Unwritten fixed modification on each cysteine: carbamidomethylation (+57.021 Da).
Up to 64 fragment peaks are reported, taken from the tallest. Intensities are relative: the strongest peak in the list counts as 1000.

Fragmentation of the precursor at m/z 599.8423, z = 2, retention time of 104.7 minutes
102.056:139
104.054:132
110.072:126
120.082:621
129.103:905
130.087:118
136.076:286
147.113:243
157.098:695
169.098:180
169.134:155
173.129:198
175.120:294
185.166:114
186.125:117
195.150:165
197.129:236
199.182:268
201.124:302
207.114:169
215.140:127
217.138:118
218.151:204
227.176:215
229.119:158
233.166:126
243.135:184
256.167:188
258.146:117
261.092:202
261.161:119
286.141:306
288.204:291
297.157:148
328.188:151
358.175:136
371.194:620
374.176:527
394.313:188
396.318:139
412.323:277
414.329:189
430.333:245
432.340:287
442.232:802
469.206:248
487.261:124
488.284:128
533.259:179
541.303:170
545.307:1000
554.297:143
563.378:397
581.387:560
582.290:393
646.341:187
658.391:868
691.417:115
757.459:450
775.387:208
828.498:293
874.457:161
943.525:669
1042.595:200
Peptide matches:
1. [Carbamyl]-LVDAVLGAEIR (prob. 99%)
Modified residues: carbamylation on the N-terminus; Chemical formula: C52H91N15O17; Precursor error: -1.4 ppm; Protein: Protein deacetylase HDAC6 (HDAC6, Q9UBN7); Taxon: Homo sapiens
Labelled peaks:
  545.307 y5
  129.103 a1
  658.391 y6
  442.232 b4
  157.098 b1
  943.525 y9
  371.194 b3
  757.459 y7
  286.141 internal VDA
  175.120 y1
  828.498 y8
  288.204 y2
  1042.595 y10
  256.167 b2
  243.135 internal EI
  541.303 b5
  102.056 imm. E
  488.284 y4
  215.140 internal EI-CO

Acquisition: The sample was sourced from Homo sapiens. Cleaved with trypsin. Fragmentation | HCD.